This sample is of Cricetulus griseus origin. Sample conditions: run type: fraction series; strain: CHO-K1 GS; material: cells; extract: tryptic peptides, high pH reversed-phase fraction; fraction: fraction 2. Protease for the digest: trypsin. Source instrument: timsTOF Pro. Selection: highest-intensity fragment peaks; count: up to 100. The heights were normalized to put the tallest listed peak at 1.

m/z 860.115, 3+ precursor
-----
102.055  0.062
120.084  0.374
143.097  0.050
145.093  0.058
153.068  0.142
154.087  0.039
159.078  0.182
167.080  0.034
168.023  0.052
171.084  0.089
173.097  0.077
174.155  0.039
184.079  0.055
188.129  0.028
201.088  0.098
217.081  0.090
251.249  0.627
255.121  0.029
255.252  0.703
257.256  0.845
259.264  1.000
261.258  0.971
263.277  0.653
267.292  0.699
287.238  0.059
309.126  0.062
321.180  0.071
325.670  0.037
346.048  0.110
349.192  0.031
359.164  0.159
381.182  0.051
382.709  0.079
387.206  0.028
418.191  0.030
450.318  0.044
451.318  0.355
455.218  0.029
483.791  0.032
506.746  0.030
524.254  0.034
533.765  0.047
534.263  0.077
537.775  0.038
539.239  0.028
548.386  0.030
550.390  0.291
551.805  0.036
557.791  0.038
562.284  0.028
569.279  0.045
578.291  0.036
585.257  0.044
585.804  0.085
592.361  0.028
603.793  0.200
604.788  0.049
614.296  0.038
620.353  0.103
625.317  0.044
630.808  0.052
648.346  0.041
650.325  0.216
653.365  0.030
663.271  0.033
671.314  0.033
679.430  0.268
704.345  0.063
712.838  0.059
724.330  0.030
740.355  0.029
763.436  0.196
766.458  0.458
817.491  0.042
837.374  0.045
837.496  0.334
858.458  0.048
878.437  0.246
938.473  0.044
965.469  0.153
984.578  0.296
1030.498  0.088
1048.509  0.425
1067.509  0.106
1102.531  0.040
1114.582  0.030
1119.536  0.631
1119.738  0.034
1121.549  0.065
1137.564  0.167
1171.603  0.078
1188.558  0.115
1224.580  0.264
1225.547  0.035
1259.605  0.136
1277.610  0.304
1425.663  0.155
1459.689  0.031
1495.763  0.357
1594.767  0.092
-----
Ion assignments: b8-H2O at 1119.536, y4 at 766.458, b7-H2O at 1048.509, y1 at 451.318, y5 at 837.496, b10-H2O at 1277.610, y6 at 984.578, y2 at 550.390, y3 at 679.430, b9 at 1224.580, b5 at 878.437, b3 at 650.325, b8 at 1137.564, b6 at 965.469, b13 at 1594.767, Imm-E at 102.055, y6-H2O++ at 483.791
Interpretation: (+304.21)-ANC(+57.02)IDSTASAEAVFASEVK(+304.21)
Posterior probability: 0.99
PTMs: a TMTpro tag on the N-terminus, carbamidomethylation on C3 and a TMTpro tag on K19 | Chemical formula: C98[13C]14H182N24[15N]4O38S | Theoretical neutral mass: 2577.3242 Da | Matched intensity: 30% | Bonds covered: 11 of 18 | Measured neutral mass: 2577.323 Da | Stretches of unproven order: A1-C3, I4-D5, T7-A8, A10-V13